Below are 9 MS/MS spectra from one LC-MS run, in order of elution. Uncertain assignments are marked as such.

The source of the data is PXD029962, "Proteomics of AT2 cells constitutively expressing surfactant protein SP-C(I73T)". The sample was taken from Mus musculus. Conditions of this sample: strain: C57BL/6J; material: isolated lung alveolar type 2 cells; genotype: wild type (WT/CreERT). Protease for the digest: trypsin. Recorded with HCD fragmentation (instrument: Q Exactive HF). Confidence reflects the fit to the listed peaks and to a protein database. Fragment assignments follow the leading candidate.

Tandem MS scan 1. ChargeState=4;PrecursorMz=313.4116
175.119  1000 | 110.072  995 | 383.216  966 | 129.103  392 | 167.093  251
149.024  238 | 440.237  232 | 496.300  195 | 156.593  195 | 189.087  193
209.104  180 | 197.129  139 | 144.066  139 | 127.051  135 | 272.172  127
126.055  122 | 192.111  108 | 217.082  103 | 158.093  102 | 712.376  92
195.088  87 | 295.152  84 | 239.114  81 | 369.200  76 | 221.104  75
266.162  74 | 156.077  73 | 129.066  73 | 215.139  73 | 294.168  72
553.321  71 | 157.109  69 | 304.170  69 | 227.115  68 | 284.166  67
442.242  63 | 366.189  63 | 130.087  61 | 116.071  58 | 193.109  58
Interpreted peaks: 110.072 is imm(H), 156.593 is y(2)(2+), 157.109 is y(1)-H2O, 158.093 is y(1)-NH3, 175.119 is y(1), 189.087 is a(2), 192.111 is y(3)(2+), 209.104 is int(AH), 217.082 is b(2), 221.104 is int(TH-H2O), 239.114 is int(TH), 294.168 is y(2)-H2O, 295.152 is y(2)-NH3, 304.170 is y(5)-H2O(2+), 366.189 is y(3)-NH3, 383.216 is y(3), 496.300 is y(4), 712.376 is y(6)
Assignment: DTHK[Carbamidomethyl]SEIAHR, probability 40%; DTH[Carbamidomethyl]KSEIAHR, probability 25%; [Carbamidomethyl]-DTHKSEIAHR, probability 10%; anything else, probability 25%

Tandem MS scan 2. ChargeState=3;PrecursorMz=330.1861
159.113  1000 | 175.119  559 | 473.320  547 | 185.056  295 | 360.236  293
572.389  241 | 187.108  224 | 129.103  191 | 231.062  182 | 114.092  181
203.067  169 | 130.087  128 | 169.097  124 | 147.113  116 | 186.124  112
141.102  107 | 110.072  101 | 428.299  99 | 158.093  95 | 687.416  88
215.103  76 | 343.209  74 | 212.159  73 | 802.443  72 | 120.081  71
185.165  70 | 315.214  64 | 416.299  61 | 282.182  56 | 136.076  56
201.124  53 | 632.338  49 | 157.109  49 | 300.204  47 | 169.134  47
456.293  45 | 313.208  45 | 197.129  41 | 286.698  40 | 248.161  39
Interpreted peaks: 157.109 is y(1)-H2O, 158.093 is y(1)-NH3, 159.113 is a(2), 169.097 is b(2)-H2O, 175.119 is y(1), 187.108 is b(2), 203.067 is int(DD-CO), 215.103 is int(VD), 231.062 is int(DD), 286.698 is y(4)(2+), 343.209 is y(2)-NH3, 360.236 is y(2), 456.293 is y(3)-NH3, 473.320 is y(3), 572.389 is y(4), 687.416 is y(5), 802.443 is y(6)
Assignment: SVDDVIK[Carbamidomethyl]R, probability 90%
Modified residues: carbamidomethylation on K7
Explained intensity: 65%
Species: Mus musculus

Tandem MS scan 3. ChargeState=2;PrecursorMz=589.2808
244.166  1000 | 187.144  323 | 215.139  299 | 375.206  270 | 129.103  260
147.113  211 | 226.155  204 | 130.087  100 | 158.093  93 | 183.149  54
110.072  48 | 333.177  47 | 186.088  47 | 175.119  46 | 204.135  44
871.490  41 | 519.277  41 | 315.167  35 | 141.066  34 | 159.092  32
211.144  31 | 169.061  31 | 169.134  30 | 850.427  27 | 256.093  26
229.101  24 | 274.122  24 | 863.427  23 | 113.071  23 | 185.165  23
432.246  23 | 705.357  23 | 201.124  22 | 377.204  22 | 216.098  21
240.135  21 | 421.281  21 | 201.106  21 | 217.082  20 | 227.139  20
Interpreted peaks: 129.103 is y(1)-H2O, 130.087 is y(1)-NH3, 147.113 is y(1), 158.093 is a(2), 159.092 is imm(W), 169.061 is b(2)-NH3, 186.088 is b(2), 315.167 is y(2)-H2O, 333.177 is y(2), 432.246 is y(3), 519.277 is y(4), 705.357 is y(5), 863.427 is y(7)
Assignment: NAEGTWSVE[Carbamidomethyl]K, probability 75%; anything else, probability 25%

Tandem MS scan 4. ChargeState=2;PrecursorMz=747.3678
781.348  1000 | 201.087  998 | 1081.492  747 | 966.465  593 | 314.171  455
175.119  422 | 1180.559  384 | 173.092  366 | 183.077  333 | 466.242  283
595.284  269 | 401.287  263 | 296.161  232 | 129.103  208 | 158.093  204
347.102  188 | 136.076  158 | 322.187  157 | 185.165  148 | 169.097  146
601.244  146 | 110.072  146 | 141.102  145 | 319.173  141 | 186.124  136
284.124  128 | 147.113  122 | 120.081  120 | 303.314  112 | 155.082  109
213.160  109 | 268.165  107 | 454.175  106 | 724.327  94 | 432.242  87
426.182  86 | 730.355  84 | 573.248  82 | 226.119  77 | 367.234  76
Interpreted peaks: 120.081 is imm(F), 158.093 is y(1)-NH3, 173.092 is a(2), 175.119 is y(1), 183.077 is b(2)-H2O, 185.165 is int(LV-CO), 201.087 is b(2), 213.160 is int(LV), 296.161 is b(3)-H2O, 314.171 is b(3), 319.173 is y(3), 466.242 is y(4), 595.284 is y(5), 724.327 is y(6), 781.348 is y(7), 966.465 is y(8), 1081.492 is y(9), 1180.559 is y(10)
Assignment: EALVDK[Carbamidomethyl]GEEFSGR, probability 75%; anything else, probability 25%

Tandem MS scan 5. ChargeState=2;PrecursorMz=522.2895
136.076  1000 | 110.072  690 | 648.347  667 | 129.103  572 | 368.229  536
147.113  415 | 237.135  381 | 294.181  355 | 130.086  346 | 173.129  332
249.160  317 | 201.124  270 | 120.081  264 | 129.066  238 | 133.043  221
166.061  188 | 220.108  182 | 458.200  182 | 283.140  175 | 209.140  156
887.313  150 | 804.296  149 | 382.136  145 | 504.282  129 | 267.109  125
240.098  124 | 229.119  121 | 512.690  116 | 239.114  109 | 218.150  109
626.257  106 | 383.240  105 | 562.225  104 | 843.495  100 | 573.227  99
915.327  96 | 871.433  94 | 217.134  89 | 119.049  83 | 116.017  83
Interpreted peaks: none
Assignment: unknown

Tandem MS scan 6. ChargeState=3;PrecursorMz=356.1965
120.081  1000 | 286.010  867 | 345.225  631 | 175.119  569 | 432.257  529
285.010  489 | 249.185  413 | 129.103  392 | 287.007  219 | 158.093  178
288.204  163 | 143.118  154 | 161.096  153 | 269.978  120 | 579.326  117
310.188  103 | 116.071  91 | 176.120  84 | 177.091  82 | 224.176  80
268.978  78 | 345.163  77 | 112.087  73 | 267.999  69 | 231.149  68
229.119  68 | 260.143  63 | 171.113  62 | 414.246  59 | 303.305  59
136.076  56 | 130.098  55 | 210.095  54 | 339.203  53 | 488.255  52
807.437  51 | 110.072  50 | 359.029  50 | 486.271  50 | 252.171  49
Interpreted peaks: 112.087 is imm(R-NH3), 120.081 is imm(F), 143.118 is int(GL-CO), 158.093 is y(1)-NH3, 171.113 is int(GL), 175.119 is y(1), 229.119 is int(LN[Deamidated]), 260.143 is b(2), 288.204 is y(2), 345.225 is y(3), 414.246 is y(4)-H2O, 432.257 is y(4), 488.255 is b(4), 579.326 is y(5), 807.437 is y(7)
Assignment: MKLN[Deamidated]FSGLR, probability 95%
Modified residues: deamidation on N4
Explained intensity: 49%
Species: Mus musculus

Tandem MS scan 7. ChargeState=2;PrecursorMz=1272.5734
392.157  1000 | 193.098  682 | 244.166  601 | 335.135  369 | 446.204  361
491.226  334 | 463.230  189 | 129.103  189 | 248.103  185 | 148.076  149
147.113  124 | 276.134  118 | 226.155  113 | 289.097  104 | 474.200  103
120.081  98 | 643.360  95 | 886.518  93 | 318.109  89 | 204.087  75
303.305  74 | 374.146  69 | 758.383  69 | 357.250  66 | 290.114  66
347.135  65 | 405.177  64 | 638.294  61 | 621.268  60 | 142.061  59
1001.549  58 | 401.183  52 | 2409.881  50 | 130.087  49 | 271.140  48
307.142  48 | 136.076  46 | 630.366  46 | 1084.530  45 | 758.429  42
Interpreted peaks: 120.081 is imm(F), 129.103 is y(1)-H2O, 130.087 is y(1)-NH3, 136.076 is imm(Y), 147.113 is y(1), 193.098 is a(1), 226.155 is y(2)-H2O, 244.166 is y(2), 271.140 is int(NGV), 276.134 is int(FQ), 289.097 is int(C[Carbamidomethyl]Q), 307.142 is a(2), 318.109 is b(2)-NH3, 335.135 is b(2), 357.250 is y(3), 374.146 is b(3)-H2O, 392.157 is b(3), 405.177 is int(FQE), 463.230 is a(4), 474.200 is b(4)-NH3, 491.226 is b(4), 621.268 is b(5)-NH3, 630.366 is y(5), 638.294 is b(5), 758.429 is y(7), 886.518 is y(8), 1001.549 is y(9)
Assignment: [Carbamidomethyl]-YNGVFQEC[Carbamidomethyl]C[Carbamidomethyl]QAEDKGAC[Carbamidomethyl]LLPK, probability 60%; anything else, probability 40%

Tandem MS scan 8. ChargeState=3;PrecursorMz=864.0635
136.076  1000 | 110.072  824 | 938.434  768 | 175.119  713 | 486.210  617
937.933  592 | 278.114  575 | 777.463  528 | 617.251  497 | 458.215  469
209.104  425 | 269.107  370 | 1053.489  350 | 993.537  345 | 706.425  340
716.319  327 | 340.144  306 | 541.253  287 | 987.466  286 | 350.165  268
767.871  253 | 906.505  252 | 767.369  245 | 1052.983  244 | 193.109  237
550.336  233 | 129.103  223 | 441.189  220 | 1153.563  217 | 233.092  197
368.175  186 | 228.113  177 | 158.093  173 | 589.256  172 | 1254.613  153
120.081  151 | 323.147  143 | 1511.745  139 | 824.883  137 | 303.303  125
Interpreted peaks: 110.072 is imm(H), 136.076 is imm(Y), 158.093 is y(1)-NH3, 175.119 is y(1), 209.104 is int(AH), 269.107 is int(HM), 278.114 is b(2), 323.147 is int(NAH), 340.144 is int(AHM), 368.175 is int(HMV), 458.215 is a(4), 486.210 is b(4), 550.336 is y(4), 589.256 is a(5), 617.251 is b(5), 706.425 is y(6), 716.319 is b(6), 777.463 is y(7), 824.883 is y(15)(2+), 906.505 is y(8), 937.933 is y(17)(2+), 938.434 is y(17)(2+) isotope, 987.466 is y(18)(2+), 993.537 is y(9), 1052.983 is y(19)(2+), 1053.489 is y(19)(2+) isotope, 1153.563 is y(10), 1254.613 is y(11), 1511.745 is y(14)
Assignment: YNAHMVPEDGSLTC[Carbamidomethyl]SEAGVYVLR with a sodium ion in place of a proton (+21.982 Da); the site is not settled, probability 90%
Species: Mus musculus

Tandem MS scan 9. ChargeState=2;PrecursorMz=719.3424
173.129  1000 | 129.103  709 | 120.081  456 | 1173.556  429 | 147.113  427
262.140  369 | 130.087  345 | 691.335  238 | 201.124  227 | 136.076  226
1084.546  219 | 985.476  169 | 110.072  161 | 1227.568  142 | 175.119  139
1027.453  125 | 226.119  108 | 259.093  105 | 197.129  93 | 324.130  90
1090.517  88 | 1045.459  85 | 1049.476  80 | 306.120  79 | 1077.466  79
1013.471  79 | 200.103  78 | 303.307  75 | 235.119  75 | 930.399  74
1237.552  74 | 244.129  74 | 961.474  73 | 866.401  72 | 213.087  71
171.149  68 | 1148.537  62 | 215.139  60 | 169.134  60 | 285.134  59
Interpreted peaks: 120.081 is imm(F), 129.103 is y(1)-H2O, 130.087 is y(1)-NH3, 147.113 is y(1), 173.129 is a(2), 201.124 is b(2), 244.129 is y(2)-H2O, 262.140 is y(2), 866.401 is b(8)-CH4SO, 930.399 is b(8), 1013.471 is b(9)-CH4SO, 1049.476 is a(9), 1077.466 is b(9), 1090.517 is y(9), 1173.556 is y(10)-CH4SO, 1227.568 is b(11)-CH4SO, 1237.552 is y(10)
Assignment: TVM[Oxidation]ENFVAFVDK, carrying a sodium ion in place of a proton (+21.982 Da) at an undetermined site, probability 90%
Species: Bos taurus